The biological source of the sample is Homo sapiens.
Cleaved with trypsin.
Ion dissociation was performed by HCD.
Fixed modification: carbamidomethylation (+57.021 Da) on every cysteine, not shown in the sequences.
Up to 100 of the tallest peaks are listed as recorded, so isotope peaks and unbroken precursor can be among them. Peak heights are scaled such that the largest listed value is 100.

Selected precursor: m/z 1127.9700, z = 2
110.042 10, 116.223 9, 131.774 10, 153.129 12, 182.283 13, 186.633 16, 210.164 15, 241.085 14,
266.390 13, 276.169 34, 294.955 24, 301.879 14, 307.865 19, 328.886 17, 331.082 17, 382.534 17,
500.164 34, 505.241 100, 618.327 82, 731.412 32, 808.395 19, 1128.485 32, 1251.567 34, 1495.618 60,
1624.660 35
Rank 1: EEGSDIEDEDM(+15.99)EELLNDTR
Est. probability: 90%
Other contenders: n/a
Modifications: oxidation on M11
Molecular formula: C88H139N23O44S
Theoretical neutral mass: 2253.9067 Da
Intensity explained: 62%
Backbone bonds with an ion: 7 of 18
Species: Homo sapiens
Measured neutral mass: 2253.925 Da
Peaks accounted for: 276.169 = y2, 505.241 = y4, 618.327 = y5, 731.412 = y6, 1251.567 = y10, 1495.618 = y12, 1624.660 = y13, 241.085 = b2-H2O, 500.164 = b5-H2O